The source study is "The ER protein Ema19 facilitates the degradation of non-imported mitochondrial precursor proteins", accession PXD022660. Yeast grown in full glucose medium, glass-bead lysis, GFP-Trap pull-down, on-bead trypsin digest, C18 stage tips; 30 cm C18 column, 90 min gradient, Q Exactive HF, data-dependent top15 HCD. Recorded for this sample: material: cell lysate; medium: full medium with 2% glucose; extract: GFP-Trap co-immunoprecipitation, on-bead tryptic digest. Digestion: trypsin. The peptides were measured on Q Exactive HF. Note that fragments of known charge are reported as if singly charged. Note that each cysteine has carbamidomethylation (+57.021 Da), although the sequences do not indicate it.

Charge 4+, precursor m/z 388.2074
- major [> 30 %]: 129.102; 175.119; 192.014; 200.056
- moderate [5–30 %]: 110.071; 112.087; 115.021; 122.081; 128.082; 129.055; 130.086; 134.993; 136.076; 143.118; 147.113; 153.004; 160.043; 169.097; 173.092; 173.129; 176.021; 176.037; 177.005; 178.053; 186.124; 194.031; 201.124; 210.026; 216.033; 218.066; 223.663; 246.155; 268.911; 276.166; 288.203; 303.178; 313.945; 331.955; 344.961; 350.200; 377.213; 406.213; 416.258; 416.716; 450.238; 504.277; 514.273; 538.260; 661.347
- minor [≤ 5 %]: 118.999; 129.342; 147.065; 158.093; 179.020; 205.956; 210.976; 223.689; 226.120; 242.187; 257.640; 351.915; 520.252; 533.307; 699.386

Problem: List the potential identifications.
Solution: {"AVHETIAEGKHTTR": "confident, 99%"}

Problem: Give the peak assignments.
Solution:
175.119 y1
276.166 y2
377.213 y3
514.273 y4
257.640 y4++
699.386 y6
350.200 y6++
450.238 y8++
538.260 b5
158.093 y1-NH3
520.252 b5-H2O
143.118 a2
110.071 imm H
112.087 imm R-NH3